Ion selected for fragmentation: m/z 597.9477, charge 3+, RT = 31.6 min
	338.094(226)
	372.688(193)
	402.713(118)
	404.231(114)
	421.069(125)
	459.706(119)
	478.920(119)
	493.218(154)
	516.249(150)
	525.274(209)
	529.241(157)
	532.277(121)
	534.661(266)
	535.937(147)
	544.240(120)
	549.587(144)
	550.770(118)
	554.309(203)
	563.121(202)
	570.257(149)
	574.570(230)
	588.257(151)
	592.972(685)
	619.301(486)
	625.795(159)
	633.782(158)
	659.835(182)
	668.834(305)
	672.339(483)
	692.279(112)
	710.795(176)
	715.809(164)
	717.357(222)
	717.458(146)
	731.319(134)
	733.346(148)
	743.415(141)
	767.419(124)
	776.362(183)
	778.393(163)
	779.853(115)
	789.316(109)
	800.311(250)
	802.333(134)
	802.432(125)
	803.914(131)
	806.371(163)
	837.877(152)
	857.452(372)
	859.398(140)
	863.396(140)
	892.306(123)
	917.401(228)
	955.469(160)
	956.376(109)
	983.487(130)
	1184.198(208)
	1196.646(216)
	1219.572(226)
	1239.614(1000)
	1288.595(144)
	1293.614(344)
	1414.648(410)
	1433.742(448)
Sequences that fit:
* ENDPVHGADGKFYTNK [0.99]
Mods: none
Formula: C78H114N22O27
Error: -0.6 ppm
Matched intensity: 27%
Cleavages seen: 8 of 15
Source protein: Serine protease inhibitor Kazal-type 5 (SPINK5, Q9NQ38)
Species: Homo sapiens
Measured neutral mass: 1790.821 Da
Residues whose order the peaks leave open: E1-D3, G7-D9, G10-K11, T14-K16
Assignments: 619.301 y11++, 672.339 y5, 1433.742 y13, 857.452 y7, 668.834 y12++, 1219.572 y11-H2O, 717.357 y13++, 525.274 y4, 659.835 y12-H2O++, 715.809 b13++, 955.469 y8-NH3, 731.319 b7-H2O, 802.333 b8-H2O, 550.770 y10++

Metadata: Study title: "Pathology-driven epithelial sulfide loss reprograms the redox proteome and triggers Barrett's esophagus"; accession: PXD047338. organism=Homo sapiens. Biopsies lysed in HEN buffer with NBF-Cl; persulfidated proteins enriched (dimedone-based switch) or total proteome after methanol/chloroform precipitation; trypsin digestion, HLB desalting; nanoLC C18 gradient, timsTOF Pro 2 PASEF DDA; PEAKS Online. Conditions of this sample: material: esophageal biopsy. The proteins were cleaved with trypsin. Analysis was carried out on timsTOF Pro 2.